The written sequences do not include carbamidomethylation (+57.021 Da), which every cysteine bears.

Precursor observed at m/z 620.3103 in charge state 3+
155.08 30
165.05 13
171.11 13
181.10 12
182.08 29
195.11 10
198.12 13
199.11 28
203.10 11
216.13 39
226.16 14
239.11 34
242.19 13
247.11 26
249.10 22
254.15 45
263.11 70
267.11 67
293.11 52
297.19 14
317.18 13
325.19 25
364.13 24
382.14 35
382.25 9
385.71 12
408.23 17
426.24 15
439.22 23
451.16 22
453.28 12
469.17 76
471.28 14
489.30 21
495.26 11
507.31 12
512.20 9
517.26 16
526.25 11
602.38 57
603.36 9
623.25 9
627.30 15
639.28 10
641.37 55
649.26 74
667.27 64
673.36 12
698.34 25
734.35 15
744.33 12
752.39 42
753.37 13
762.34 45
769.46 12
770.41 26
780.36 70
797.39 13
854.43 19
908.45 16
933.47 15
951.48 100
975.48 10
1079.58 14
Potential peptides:
* HEDSPTIKPGVATSKEY, 0.99
Formula: C81H127N21O29
Precursor mass error: -1.0 ppm
Matched intensity: 67%
Taxon: Caenorhabditis elegans
Residues the ladder does not order: H1-E2, P5-T6, G10-V11, K15-E16
Fragment assignments:
y1: 182.08
y3: 439.22
y4: 526.25
y5: 627.30
y6: 698.34
y8: 854.43
y9: 951.48
y10: 1079.58
b2: 267.11
b3: 382.14
b4: 469.17
b6: 667.27
b7: 780.36
b8: 908.45
y2-18: 293.11
y9-18: 933.47
b2-18: 249.10
b3-18: 364.13
b4-18: 451.16
b6-18: 649.26
b7-18: 762.34
a2: 239.11
a6: 639.28
int. PG: 155.08
int. VA: 171.11
int. PT-18: 181.10
int. SK-18: 198.12
int. PT: 199.11
int. SK: 216.13
int. KP: 226.16
int. IK: 242.19
int. PGV: 254.15
int. TSK: 317.18
int. PGVA: 325.19
int. KPGV: 382.25
int. PGVAT: 426.24

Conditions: The sample was taken from Caenorhabditis elegans. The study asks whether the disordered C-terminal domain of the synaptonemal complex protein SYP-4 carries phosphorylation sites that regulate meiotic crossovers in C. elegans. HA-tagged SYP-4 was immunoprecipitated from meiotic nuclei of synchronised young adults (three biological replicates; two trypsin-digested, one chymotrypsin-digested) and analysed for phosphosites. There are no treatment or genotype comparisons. Meiotic nuclei isolated from young adults; anti-HA immunoprecipitation of SYP-4::HA, SDS-PAGE, in-gel trypsin or chymotrypsin digestion; nanoLC C18 (HSS T3) coupled to Orbitrap Fusion Lumos, positive mode, data-dependent MS/MS; Mascot search with phospho (STY). Recorded for this sample: strain: syp-4::ha(ie29); gfp::cosa-1(meIs8); genotype: HA-tagged SYP-4, GFP-tagged COSA-1; material: meiotic nuclei from germline; time: young adult (48 hours after L1); medium: peptone-enriched nematode growth medium with E. coli OP50; treatment: bait: anti-HA antibody (SYP-4::HA); extract: anti-HA immunoprecipitation, in-gel digestion. Protease used: chymotrypsin.